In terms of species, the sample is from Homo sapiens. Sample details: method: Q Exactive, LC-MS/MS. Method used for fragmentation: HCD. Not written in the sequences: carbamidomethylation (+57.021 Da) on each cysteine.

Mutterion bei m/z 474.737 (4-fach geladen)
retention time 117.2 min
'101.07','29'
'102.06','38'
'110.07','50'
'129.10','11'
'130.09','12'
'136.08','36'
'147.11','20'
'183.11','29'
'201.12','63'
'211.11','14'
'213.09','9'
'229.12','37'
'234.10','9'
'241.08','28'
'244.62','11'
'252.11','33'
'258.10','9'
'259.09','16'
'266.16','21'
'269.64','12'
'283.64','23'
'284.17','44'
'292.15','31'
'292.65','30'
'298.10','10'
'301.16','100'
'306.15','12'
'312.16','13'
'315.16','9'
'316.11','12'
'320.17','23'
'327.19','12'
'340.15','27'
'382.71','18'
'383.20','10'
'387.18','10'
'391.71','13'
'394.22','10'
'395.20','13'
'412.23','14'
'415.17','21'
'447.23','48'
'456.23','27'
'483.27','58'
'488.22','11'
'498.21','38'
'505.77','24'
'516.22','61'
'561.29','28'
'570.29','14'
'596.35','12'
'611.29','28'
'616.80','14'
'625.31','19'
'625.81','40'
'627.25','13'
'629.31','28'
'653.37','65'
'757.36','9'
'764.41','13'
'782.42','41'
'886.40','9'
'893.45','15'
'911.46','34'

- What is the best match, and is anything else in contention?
  GGHYTLQEVEEGLAQHK
Confidence in the match: 99%

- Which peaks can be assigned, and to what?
  y1 +K 147.11
y2 +H 284.17
y3 +Q 412.23
y4 +A 483.27
y5 +L 596.35
y6 +G 653.37
y6++ 327.19
y7 +E 782.42
y7++ 391.71
y8 +E 911.46
y8++ 456.23
y9++ +V 505.77
y10++ +E 570.29
b3 +GGH 252.11
b4 +Y 415.17
b5 +T 516.22
b6 +L 629.31
b6++ 315.16
b7 +Q 757.36
b8 +E 886.40
y1-H2O 129.10
y1-NH3 130.09
y2-H2O 266.16
y3-H2O 394.22
y3-NH3 395.20
y7-H2O 764.41
y7-H2O++ 382.71
y7-NH3++ 383.20
y8-H2O 893.45
y8-H2O++ 447.23
y10-H2O++ 561.29
y11-H2O++ 625.31
y11-NH3++ 625.81
b3-H2O 234.10
b5-H2O 498.21
b6-H2O 611.29
b6-H2O++ 306.15
a4 387.18
a5 488.22
internal-EV-CO 201.12
internal-EV-H2O 211.11
internal-EV 229.12
internal-EE-H2O 241.08
internal-EE 259.09
internal-EEG-H2O 298.10
internal-EEG 316.11
imm(Q) 101.07
imm(E) 102.06
imm(H) 110.07
imm(Y) 136.08